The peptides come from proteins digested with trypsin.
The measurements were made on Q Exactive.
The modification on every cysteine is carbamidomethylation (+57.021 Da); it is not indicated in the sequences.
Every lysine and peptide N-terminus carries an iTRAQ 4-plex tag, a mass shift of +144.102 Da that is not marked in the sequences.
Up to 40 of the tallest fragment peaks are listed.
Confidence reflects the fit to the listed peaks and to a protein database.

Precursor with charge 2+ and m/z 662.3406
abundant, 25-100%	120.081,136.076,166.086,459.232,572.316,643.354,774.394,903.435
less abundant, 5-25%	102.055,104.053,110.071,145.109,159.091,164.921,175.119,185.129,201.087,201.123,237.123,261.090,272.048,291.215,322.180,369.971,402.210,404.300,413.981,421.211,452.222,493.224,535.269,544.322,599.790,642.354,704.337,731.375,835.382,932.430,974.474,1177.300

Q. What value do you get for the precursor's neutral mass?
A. Computed: 1322.667 Da. Method: (m/z − 1.00728) × 2.

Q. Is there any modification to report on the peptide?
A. No, none to report.

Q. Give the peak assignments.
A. y1 +F (166.086), y2 +A (237.123), b3 +DAA (402.210), b4 +G (459.232), b5 +I (572.316), b6 +A (643.354), b7 +M (774.394), b8 +E (903.435), b9 +A (974.474), a5 (544.322), internal IA (185.129), internal EA (201.087), internal ME (261.090), E immonium (102.055), M immonium (104.053), F immonium (120.081), whole tag (145.109)

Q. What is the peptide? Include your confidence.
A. DAAGIAMEAIAF
P(correct): 0.99

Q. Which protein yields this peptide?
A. Signal recognition particle receptor subunit alpha (Srpra, Q9DBG7), residues 495 to 506.

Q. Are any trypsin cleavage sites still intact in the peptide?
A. Missed cleavages: none.

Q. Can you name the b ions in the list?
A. b3, b4, b5, b6, b7, b8 and b9.

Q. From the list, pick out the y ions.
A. y1 and y2.